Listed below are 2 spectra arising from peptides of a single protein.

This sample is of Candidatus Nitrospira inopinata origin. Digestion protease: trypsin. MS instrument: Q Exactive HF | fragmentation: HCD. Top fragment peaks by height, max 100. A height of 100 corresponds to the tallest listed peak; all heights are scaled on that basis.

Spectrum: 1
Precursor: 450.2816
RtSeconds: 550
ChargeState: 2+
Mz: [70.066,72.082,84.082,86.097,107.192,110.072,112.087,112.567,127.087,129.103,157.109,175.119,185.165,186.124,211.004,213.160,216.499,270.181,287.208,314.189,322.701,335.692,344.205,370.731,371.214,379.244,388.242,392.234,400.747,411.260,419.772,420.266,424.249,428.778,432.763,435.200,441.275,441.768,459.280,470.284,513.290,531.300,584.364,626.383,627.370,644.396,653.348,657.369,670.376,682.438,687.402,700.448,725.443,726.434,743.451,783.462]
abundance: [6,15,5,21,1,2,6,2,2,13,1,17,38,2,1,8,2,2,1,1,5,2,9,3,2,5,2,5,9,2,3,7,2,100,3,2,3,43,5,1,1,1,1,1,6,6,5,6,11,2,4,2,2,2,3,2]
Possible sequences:
1) VIGK(carb)AGRR - fairly confident, 85%
Matched peaks: 72.08 is V immonium, 86.10 is L/I immonium, 112.09 is R-17 immonium, 157.11 is y1-18, 175.12 is y1, 185.17 is a2, 213.16 is b2, 270.18 is b3, 335.69 is y6-17(2+), 344.21 is y6(2+), 371.21 is y3-17, 388.24 is y3, 392.23 is y7-17(2+), 400.75 is y7(2+), 441.77 is parent-17(2+), 459.28 is y4, 670.38 is y6-17, 687.40 is y6, 725.44 is b7, 783.46 is y7-17

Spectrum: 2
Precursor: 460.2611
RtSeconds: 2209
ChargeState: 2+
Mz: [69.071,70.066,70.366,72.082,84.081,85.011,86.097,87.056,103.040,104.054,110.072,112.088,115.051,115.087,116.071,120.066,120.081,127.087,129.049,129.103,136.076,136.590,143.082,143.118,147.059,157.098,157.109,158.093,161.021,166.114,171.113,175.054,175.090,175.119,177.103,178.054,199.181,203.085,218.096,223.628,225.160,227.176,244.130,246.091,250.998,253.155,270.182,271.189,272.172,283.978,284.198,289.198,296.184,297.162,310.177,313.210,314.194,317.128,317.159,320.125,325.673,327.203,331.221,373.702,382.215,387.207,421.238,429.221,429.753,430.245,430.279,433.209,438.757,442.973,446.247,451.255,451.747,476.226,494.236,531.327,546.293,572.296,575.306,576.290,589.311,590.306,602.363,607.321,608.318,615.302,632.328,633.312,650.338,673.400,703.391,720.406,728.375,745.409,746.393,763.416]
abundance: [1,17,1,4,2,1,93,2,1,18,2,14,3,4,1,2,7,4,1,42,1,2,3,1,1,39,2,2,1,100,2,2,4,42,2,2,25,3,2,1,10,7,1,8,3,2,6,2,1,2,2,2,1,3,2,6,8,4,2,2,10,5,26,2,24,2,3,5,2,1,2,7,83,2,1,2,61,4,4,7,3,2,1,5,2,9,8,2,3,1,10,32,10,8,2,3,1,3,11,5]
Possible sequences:
1) (carb)-LIGFDRR - fairly confident, 90%
Matched peaks: 86.10 is L/I immonium, 112.09 is R-17 immonium, 120.08 is F immonium, 129.10 is a1, 143.12 is IG-28 internal, 157.10 is b1, 157.11 is y1-18, 158.09 is y1-17, 171.11 is IG internal, 175.12 is y1, 270.18 is b2, 297.16 is y4(2+), 313.21 is y2-18, 314.19 is y2-17, 317.16 is y5-17(2+), 320.13 is GFD internal, 325.67 is y5(2+), 327.20 is b3, 331.22 is y2, 373.70 is y6-17(2+), 382.22 is y6(2+), 429.22 is y3-17, 433.21 is IGFD internal, 446.25 is y3, 451.26 is parent-18(2+), 451.75 is parent-17(2+), 476.23 is GFDR internal, 575.31 is y4-18, 576.29 is y4-17, 632.33 is y5-18, 633.31 is y5-17, 650.34 is y5, 728.38 is b6-17, 746.39 is y6-17, 763.42 is y6

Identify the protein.
TNase-like domain-containing protein (NITINOP_0272, A0A0S4KPM7).

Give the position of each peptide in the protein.
LIGFDRR (81-87), VIGKAGRR (265-272).

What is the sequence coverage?
The protein has 285 residues and they cover 15 of them (5%).